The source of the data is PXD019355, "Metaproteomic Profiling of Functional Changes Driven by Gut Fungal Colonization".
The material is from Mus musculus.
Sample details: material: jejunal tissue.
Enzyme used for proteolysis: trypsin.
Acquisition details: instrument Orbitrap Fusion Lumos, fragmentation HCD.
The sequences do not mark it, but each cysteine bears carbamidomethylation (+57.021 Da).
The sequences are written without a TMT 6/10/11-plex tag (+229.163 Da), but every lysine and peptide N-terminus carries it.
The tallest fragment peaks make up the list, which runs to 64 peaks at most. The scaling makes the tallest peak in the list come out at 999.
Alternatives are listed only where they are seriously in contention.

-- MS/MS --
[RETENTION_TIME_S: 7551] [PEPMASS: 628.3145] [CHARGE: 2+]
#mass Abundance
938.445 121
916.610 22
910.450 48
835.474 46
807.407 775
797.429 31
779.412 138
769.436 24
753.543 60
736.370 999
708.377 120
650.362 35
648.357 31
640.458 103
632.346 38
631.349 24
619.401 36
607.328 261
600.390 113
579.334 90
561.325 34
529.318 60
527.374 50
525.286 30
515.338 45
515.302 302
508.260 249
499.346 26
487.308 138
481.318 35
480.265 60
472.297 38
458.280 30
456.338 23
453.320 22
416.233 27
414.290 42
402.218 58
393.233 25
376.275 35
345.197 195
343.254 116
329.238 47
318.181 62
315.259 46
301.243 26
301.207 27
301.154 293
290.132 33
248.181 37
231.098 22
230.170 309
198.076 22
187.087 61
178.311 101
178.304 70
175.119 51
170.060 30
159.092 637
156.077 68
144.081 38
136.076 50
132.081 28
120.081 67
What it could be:
1. DYVEAMWL (0.98)
Modified residues: only the fixed ones | Formula: C56[13C]4H87N10[15N]O16S | Calculated monoisotopic mass: 1254.6158 Da | Explained intensity: 60% | Backbone bonds with an ion: 6 of 7 | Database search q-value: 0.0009 | Taxon: Mus musculus | Observed mass: 1254.614 Da
Fragment ions: immonium Y 136.08, immonium W 159.09, tag ion 230.17, y2 318.18, b1 345.20, a2 480.27, b2 508.26, a3 579.33, b3 607.33, a4 708.38, b4 736.37, a5 779.41, b5 807.41, a6 910.45, b6 938.45